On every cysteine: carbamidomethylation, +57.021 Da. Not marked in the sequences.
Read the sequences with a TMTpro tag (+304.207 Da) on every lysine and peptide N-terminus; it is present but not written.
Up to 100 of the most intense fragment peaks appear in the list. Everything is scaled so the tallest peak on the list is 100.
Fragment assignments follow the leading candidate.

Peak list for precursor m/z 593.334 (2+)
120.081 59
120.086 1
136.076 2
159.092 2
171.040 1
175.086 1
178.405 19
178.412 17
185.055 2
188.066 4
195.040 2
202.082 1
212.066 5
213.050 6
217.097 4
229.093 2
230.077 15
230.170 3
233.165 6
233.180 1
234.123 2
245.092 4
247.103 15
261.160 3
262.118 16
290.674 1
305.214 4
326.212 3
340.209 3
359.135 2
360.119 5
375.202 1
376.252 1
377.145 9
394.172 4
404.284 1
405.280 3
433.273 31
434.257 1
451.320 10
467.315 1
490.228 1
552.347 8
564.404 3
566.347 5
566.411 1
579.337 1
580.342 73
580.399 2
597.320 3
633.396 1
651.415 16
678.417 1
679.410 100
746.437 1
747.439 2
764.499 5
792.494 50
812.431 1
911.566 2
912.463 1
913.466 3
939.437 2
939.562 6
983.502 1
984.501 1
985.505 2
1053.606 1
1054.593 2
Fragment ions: 120.08 is imm. F, 229.09 is y2-H2O, 230.08 is y2-NH3, 233.17 is IF-CO internal, 234.12 is FN-CO internal, 247.10 is y2, 261.16 is IF internal, 262.12 is FN internal, 305.21 is whole tag, 375.20 is IFN internal, 377.15 is y3-NH3, 394.17 is y3, 405.28 is a1, 433.27 is b1, 490.23 is y4-NH3, 552.35 is a2, 580.34 is b2, 651.42 is a3, 679.41 is b3, 764.50 is a4, 792.49 is b4, 911.57 is a5, 939.56 is b5, 1053.61 is b6
Best hit: QFVIFNN
Confidence: 99%
Not ruled out: nothing close
PTMs: only the fixed ones; Elemental formula: C50[13C]7H85N11[15N]2O14; Calculated monoisotopic mass: 1184.6514 Da; Intensity explained: 76%; Species: Homo sapiens; Termini: one end was not made by the enzyme

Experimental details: The sample material stems from Homo sapiens. The sample: strain: HCT116; material: cell lysate; extract: soluble fraction after 48-58 °C heat gradient; multiplexed treatments: water control, O-acetyl-ADP-ribose, ADP-ribose, nicotinamide, NAD, AMP (1 mM each). Enzyme: trypsin. Instrument = Orbitrap Fusion Lumos; fragmentation = HCD.